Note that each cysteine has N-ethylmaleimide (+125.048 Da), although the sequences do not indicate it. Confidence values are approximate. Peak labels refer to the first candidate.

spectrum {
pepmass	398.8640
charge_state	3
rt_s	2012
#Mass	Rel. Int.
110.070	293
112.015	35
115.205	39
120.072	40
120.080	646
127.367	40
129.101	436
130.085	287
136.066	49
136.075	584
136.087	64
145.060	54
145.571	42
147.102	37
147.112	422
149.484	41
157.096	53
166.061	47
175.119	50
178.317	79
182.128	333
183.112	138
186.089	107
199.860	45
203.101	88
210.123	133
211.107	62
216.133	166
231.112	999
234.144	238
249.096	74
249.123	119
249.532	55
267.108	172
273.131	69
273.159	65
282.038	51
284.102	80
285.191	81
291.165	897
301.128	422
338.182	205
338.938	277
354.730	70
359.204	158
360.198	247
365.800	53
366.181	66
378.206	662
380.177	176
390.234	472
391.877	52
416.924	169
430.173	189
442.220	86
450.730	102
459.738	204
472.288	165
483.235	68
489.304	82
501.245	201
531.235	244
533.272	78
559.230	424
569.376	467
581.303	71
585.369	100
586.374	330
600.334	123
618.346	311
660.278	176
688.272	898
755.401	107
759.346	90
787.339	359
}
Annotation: y1 +K at 147.112, y2 +S at 234.144, y3 +G at 291.165, y4 +V at 390.234, y5 +V at 489.304, y6 +E at 618.346, y7 +H at 755.401, y7(2+) at 378.206, y8(2+) +Y at 459.738, y9(2+) +F at 533.272, y1-H2O at 129.101, y1-NH3 at 130.085, y2-H2O at 216.133, y3-H2O at 273.159, y6-H2O at 600.334, y8-H2O(2+) at 450.730, b4-H2O at 559.230, b5-H2O at 688.272, b6-H2O at 787.339, a2 at 249.123, int GS at 145.060, int VG at 157.096, int HE-H2O at 249.096, int HE at 267.108, int YH at 301.128, int YHE at 430.173, H immonium at 110.070, F immonium at 120.080, Y immonium at 136.075
Match: EFYHEVVGSK
Certainty: firm
Mods: none
Calculated mass: 1193.5717 Da
Intensity explained: 59%
Bond coverage: 9 of 9
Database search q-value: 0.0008
Residues the ladder does not order: none

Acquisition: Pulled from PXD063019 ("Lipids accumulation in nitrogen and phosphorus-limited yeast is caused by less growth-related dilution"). Species in the dataset: Yarrowia lipolytica and Rhodotorula toruloides. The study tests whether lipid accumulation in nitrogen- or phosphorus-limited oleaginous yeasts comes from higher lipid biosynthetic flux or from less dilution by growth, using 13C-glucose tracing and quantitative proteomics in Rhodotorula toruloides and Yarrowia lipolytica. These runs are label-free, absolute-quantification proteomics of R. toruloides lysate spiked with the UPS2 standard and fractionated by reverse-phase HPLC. The sample: strain: IFO0880; material: cells; method: label-free data-dependent acquisition, Orbitrap Fusion Lumos. Enzyme used for proteolysis: trypsin. For these spectra the fragmentation method was HCD.